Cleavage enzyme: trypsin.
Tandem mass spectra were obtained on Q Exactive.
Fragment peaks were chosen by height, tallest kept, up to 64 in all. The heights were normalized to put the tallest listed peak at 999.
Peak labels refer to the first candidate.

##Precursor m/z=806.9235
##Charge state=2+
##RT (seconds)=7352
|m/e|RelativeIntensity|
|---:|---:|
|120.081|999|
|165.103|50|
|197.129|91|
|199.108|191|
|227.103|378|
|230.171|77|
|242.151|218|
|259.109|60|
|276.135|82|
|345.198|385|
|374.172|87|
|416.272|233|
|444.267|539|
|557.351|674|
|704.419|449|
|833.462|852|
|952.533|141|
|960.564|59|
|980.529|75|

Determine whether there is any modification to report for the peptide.
Yes. Present: a TMT 6/10/11-plex tag on the N-terminus.

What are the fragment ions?
b1 +[TMT6plex]-D at 345.20, b2 +V at 444.27, b3 +I at 557.35, b4 +F at 704.42, b5 +E at 833.46, b6 +F at 980.53, y2-H2O at 242.15, a2 at 416.27, a6 at 952.53, PE-CO internal at 199.11, PE internal at 227.10, FQ internal at 276.14, EFP internal at 374.17, immonium F at 120.08, intact tag at 230.17

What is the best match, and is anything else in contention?
[TMT6plex]-DVIFEFPEFQL
ID confidence: 99%

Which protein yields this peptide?
Small ribosomal subunit protein eS7 (rps7, P62084), residues 184 to 194.

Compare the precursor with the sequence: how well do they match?
Error in ppm: -3.9 (calculated m/z 806.9267).

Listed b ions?
b1, b2, b3, b4, b5 and b6.

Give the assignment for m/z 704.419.
The peak at m/z 704.419 is assigned to b4, which represents the first 4 residues (DVIF), charge 1+.